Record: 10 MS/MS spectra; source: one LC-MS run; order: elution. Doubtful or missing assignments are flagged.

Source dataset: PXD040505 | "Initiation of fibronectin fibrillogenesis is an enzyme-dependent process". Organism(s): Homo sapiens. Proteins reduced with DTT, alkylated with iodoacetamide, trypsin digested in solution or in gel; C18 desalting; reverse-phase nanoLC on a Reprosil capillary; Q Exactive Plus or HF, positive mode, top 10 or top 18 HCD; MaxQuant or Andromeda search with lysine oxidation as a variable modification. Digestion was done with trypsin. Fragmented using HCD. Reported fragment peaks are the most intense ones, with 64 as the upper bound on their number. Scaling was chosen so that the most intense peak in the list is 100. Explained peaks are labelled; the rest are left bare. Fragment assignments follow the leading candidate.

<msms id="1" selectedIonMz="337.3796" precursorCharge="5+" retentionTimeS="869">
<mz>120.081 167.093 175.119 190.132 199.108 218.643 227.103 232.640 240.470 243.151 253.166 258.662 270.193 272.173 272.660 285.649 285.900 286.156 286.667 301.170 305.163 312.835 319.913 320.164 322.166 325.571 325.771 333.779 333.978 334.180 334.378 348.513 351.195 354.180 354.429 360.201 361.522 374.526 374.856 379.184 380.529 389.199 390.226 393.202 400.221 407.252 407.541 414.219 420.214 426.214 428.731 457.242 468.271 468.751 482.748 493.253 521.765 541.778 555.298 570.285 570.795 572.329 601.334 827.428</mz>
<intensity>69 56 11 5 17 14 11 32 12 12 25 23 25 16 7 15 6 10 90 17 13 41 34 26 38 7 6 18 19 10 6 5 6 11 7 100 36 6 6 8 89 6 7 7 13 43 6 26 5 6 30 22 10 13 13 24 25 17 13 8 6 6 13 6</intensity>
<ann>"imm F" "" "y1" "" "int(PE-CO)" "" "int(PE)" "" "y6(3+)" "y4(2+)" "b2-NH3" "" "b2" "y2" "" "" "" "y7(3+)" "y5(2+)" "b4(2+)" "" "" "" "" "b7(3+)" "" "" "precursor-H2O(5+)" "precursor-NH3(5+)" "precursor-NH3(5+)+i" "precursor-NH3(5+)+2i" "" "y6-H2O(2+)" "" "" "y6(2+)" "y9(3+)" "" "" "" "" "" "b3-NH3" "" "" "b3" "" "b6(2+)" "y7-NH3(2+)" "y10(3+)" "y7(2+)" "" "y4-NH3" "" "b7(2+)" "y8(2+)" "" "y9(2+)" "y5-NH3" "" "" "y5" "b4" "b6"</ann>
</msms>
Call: IRHH[Carbamidomethyl]PEHFSGRPR
Assignment confidence: 70%
Could also be: -

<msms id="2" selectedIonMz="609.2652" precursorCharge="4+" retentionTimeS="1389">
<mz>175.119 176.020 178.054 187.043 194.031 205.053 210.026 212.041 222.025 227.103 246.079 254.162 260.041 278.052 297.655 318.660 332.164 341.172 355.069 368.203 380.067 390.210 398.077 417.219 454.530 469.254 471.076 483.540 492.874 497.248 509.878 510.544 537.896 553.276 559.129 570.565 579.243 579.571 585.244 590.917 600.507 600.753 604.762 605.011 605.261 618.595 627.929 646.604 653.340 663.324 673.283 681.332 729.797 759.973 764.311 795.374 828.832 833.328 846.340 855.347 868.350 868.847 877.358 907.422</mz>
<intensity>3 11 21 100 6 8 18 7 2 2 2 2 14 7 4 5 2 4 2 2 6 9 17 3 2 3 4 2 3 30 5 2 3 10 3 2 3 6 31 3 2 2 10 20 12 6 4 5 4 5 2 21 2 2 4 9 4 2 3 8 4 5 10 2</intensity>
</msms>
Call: no confident match

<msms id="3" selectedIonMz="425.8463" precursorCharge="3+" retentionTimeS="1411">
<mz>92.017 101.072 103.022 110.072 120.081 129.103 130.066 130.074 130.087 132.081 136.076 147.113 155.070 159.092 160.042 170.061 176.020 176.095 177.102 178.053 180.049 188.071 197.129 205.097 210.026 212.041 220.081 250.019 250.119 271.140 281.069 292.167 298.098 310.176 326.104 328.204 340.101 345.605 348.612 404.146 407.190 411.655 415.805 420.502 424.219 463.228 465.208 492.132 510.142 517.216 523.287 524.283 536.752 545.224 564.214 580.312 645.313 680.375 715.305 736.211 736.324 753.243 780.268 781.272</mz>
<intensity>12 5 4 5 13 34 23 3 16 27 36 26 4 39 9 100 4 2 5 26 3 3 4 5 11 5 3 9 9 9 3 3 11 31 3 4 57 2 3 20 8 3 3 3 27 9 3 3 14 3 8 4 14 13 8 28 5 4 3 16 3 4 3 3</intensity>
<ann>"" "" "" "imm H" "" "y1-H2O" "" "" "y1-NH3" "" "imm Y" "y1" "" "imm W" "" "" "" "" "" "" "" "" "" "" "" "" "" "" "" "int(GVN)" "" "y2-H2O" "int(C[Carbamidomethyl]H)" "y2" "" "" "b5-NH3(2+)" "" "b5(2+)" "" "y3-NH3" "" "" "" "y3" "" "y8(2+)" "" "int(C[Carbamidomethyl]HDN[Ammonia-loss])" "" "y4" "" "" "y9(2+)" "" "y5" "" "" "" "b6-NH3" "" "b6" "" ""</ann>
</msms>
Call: WC[Carbamidomethyl]HDN[Ammonia-loss]GVNYK
Assignment confidence: 70%
Could also be: -

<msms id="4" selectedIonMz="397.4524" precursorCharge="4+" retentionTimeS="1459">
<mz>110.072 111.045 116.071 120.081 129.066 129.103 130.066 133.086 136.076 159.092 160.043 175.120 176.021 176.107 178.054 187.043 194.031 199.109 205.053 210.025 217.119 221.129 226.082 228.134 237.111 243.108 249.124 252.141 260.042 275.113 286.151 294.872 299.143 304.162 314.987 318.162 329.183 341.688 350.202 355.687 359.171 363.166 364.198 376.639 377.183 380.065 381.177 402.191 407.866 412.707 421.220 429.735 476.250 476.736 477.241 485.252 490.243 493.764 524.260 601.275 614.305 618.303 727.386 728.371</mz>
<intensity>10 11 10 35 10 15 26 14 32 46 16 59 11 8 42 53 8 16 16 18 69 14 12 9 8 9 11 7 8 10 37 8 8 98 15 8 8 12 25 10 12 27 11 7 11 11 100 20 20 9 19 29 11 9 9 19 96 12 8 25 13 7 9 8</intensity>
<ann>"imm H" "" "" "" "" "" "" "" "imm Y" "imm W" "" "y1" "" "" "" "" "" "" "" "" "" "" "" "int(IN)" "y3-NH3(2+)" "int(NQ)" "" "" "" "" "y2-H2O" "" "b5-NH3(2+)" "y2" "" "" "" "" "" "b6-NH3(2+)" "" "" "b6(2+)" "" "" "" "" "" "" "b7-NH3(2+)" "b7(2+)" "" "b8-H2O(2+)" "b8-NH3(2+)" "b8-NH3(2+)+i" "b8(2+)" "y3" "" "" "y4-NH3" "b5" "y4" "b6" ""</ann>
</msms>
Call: GKHYQINQQWER
Assignment confidence: 99%
Could also be: -

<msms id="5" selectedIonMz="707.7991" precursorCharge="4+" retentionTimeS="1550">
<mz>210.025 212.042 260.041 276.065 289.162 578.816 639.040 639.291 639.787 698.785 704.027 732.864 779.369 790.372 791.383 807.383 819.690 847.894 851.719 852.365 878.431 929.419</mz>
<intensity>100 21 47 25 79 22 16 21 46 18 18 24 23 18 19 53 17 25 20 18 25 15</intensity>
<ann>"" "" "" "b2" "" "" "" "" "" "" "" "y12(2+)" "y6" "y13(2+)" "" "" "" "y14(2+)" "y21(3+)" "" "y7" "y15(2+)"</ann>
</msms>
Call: C[Carbamidomethyl]DPHEATC[Carbamidomethyl]YDDGKTYHVGEQW[Trp->Kynurenin]QK
Assignment confidence: 35%
Could also be: -

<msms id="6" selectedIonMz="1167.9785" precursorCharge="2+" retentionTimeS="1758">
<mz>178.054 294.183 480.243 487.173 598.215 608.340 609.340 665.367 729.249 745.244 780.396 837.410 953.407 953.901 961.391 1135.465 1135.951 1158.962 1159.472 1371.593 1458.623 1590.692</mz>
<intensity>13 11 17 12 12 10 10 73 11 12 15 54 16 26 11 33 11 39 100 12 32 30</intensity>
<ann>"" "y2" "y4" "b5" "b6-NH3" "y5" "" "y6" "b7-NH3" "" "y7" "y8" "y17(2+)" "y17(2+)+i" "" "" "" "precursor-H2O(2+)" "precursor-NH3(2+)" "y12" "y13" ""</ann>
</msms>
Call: QGEN[Deamidated]GQMMSC[Carbamidomethyl]TC[Carbamidomethyl]LGN[Deamidated]GKGEFK
Assignment confidence: 90%
Could also be: -

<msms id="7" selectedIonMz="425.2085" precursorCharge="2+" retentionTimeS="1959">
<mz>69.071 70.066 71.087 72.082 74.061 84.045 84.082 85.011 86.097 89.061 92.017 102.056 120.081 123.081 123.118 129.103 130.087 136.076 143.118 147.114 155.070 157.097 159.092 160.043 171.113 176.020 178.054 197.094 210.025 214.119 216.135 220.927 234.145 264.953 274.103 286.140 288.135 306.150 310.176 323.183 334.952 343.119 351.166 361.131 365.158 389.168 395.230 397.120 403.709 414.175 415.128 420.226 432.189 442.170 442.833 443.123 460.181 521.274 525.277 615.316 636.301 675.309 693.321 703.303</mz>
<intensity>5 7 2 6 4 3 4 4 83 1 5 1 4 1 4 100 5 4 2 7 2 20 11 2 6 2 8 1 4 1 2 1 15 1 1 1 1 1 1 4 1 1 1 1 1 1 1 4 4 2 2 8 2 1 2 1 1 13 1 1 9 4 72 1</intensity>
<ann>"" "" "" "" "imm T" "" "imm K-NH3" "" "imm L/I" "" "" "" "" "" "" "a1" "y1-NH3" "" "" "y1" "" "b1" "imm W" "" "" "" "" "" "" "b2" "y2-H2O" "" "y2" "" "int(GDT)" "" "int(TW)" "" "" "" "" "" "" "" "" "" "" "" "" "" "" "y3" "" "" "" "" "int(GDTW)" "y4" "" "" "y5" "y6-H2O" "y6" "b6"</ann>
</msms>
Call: [Carbamyl]-IGDTWSK
Assignment confidence: 85%
Could also be: -

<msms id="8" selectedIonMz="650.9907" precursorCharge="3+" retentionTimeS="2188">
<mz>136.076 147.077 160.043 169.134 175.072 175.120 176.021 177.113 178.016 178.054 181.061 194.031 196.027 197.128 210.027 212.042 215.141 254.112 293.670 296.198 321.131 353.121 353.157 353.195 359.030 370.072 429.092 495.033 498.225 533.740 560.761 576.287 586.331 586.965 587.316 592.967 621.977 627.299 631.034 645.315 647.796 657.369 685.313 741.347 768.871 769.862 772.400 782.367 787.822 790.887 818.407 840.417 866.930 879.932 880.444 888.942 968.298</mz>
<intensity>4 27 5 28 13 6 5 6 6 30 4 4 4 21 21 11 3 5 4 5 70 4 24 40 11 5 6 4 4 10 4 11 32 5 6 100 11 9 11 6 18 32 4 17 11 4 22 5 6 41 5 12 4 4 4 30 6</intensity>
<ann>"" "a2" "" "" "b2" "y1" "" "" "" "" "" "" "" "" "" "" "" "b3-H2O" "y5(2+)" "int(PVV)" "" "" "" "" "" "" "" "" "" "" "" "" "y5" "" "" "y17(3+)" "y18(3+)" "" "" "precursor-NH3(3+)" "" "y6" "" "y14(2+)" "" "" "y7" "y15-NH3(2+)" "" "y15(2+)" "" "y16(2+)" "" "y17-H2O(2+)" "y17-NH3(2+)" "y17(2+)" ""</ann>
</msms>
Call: SSPVVIDASTAIDAPSNLR plus a potassium ion in place of a proton (+37.956 Da), site not determined
Assignment confidence: 40%
Could also be: -

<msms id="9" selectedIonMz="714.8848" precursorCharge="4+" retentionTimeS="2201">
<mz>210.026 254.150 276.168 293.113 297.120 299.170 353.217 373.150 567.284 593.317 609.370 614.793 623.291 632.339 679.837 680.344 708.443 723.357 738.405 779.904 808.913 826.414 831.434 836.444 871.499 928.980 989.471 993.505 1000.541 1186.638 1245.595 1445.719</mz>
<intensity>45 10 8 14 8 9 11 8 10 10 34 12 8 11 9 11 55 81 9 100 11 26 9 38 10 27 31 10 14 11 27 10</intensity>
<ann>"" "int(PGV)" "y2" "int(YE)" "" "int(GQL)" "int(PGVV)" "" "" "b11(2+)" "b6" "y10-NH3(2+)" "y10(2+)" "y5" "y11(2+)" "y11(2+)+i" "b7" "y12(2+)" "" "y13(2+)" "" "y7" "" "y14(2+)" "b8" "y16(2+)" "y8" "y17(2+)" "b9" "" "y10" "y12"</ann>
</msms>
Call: GLK[Carbamidomethyl]PGVVYEGQLISIQQYGHQEVTR
Assignment confidence: 40%
Could also be: [Carbamidomethyl]-GLKPGVVYEGQLISIQQYGHQEVTR (confidence 20%)
The peaks do not settle the modification site.

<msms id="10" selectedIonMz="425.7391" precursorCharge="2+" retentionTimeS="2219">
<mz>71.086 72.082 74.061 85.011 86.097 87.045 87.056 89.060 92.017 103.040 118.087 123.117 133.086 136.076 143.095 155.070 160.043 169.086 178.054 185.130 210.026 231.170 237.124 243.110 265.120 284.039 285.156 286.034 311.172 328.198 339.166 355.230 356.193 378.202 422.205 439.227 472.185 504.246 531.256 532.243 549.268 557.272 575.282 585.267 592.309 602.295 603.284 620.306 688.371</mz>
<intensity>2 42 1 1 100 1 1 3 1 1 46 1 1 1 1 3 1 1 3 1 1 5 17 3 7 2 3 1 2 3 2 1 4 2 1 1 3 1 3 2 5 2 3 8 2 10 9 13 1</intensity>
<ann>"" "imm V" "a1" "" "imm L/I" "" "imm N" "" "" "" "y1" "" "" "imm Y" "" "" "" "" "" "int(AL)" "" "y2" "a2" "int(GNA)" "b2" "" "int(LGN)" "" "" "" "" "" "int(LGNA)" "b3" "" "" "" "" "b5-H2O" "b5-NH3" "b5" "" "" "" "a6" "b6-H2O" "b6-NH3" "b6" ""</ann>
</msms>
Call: TYLGNALV
Assignment confidence: 98%
Could also be: -